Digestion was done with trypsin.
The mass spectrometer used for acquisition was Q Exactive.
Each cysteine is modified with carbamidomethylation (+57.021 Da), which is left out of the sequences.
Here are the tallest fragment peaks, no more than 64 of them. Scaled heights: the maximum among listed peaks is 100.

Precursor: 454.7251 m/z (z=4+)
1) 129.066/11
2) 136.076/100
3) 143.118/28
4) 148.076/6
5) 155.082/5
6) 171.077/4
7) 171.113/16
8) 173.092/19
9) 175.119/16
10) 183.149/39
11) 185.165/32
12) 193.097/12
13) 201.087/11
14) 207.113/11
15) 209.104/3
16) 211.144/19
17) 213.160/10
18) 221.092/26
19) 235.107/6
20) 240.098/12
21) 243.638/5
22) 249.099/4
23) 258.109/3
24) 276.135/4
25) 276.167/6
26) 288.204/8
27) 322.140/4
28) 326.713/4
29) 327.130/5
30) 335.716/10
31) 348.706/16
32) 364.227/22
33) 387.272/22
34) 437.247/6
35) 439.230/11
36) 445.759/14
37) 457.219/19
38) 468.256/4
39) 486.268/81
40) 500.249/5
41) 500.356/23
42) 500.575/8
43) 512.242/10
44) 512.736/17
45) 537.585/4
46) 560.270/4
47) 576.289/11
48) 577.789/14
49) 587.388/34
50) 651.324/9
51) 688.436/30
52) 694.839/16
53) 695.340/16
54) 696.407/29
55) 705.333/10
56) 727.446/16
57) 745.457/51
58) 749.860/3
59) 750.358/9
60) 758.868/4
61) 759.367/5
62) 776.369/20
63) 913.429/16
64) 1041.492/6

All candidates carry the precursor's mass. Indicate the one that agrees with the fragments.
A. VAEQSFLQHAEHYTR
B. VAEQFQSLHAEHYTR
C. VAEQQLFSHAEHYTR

Option: A; peptide: VAEQSFLQHAEHYTR.

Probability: 0.99
What each peak is:
136.076 → immonium Y
143.118 → a2
171.113 → b2
175.119 → y1
276.167 → y2
439.230 → y3
457.219 → y7²⁺
512.736 → y8-NH3²⁺
576.289 → y4
577.789 → y9²⁺
651.324 → y10²⁺
694.839 → y11²⁺
695.340 → y11²⁺ M+1
705.333 → y5
749.860 → y12-H2O²⁺
750.358 → y12-NH3²⁺
758.868 → y12²⁺
759.367 → y12²⁺ M+1
776.369 → y6
913.429 → y7
1041.492 → y8
Further peaks fit a co-eluting peptide: YGTSLVIR [z=2] - b2 221.092, y2 288.204, b3 322.140, y3 387.272, y4 500.356, y5 587.388, y6 688.436, y7 745.457